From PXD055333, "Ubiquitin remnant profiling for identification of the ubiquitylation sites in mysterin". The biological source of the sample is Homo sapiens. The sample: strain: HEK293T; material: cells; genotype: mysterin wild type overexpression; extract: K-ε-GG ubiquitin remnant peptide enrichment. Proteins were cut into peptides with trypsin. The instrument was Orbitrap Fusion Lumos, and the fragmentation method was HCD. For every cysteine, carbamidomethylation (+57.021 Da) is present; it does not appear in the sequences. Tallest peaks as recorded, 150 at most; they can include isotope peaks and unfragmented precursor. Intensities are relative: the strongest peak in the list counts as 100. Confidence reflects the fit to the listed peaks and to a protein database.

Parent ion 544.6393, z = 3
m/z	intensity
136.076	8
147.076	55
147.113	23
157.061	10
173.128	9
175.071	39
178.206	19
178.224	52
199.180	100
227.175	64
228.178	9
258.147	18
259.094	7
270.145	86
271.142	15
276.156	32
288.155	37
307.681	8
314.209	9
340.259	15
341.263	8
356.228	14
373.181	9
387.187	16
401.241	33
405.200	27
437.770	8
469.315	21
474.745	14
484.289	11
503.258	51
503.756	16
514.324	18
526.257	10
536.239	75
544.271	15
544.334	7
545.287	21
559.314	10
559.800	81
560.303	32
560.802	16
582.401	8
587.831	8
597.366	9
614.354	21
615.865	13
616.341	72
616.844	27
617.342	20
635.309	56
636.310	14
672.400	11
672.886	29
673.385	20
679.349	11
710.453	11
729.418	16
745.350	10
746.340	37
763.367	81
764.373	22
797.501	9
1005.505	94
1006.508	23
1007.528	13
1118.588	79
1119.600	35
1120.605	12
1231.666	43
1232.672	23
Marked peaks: y1 147.11, y2 276.16, y3 405.20, y4 536.24, y5 635.31, y6 763.37, y7 1005.51, y7(2+) 503.26, y8 1118.59, y8(2+) 559.80, y9 1231.67, y9(2+) 616.34, y10(2+) 672.89, y11(2+) 729.42, b2 175.07, b3 288.16, b4 401.24, b5 514.32, b10(2+) 614.35, y2-H2O 258.15, y3-H2O 387.19, y6-H2O 745.35, y6-NH3 746.34, y6-H2O(2+) 373.18, b2-H2O 157.06, b3-H2O 270.15, a2 147.08, LI-CO internal 199.18, LI internal 227.18, EE internal 259.09, SLI internal 314.21, LII internal 340.26, LK[+114.0429] internal 356.23, ILK[+114.0429] internal 469.32, LK[+114.0429]Q internal 484.29, IILK[+114.0429] internal 582.40, LI internal isotope 228.18, y7(2+) isotope 503.76, y8(2+) isotope 560.30, y8(2+) 2nd isotope 560.80, y9(2+) isotope 616.84, y9(2+) 2nd isotope 617.34, y5 isotope 636.31, y10(2+) isotope 673.39, y6 isotope 764.37, y7 isotope 1006.51, y8 isotope 1119.60, y8 2nd isotope 1120.61, y9 isotope 1232.67
Ranked matches:
1. SSLIILK[+114.0429]QVMEEK - 0.99
Modified residues: a diglycine remnant of ubiquitin on K7
Elemental formula: C71H126N18O23S
Calculated mass: 1630.8964 Da
Matched intensity: 85%
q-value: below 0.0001
Protein: Proteasome subunit alpha type-5 (PSMA5, P28066)